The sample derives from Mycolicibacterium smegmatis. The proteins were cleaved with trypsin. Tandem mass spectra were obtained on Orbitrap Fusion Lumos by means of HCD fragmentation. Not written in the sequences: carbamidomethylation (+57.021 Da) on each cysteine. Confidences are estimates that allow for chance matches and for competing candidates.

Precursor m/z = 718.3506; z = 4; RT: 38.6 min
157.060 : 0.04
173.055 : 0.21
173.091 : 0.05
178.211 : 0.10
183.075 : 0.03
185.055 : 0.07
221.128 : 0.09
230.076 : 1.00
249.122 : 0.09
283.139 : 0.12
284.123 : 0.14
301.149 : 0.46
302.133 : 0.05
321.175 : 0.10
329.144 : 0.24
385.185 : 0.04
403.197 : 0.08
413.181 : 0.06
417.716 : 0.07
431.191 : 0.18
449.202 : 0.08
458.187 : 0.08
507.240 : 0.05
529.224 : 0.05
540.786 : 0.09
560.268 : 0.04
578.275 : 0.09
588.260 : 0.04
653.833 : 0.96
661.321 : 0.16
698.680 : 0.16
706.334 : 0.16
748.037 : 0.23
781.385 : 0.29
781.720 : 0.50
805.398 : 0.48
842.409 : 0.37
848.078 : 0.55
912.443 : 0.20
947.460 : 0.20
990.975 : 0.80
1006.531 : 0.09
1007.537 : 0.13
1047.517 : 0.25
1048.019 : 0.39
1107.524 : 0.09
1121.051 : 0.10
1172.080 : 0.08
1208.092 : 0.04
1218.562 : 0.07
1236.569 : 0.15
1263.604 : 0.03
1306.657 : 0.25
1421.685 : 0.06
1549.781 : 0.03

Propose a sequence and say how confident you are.
DGGVEATFISADGTKDPEFVKQAGESSK [near certain, 99%]

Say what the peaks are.
  173.055 b2
  173.091 internal AT
  221.128 internal TF-CO
  230.076 b3
  249.122 internal TF
  284.123 internal EAT-H2O
  301.149 a4
  302.133 internal EAT
  321.175 y3
  329.144 b4
  417.716 y8^2+
  449.202 internal EATF
  458.187 b5
  507.240 y5
  529.224 b6
  540.786 y10^2+
  560.268 y6-H2O
  578.275 y6
  653.833 y12^2+
  698.680 y20^3+
  706.334 y7
  781.385 y22^3+
  781.720 y22^3+ isotope
  848.078 y24^3+
  947.460 y18^2+
  990.975 y19^2+
  1047.517 y20^2+
  1048.019 y20^2+ isotope
  1121.051 y21^2+
  1306.657 y12
  1421.685 y13
  1549.781 y14

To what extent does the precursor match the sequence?
The mass error is +4.0 ppm, as the calculated m/z is 718.3477.

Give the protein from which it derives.
Extracellular ligand-binding receptor (MSMEI_3164, I7G1I1), residues 286 to 313 (shared; other genes: 1).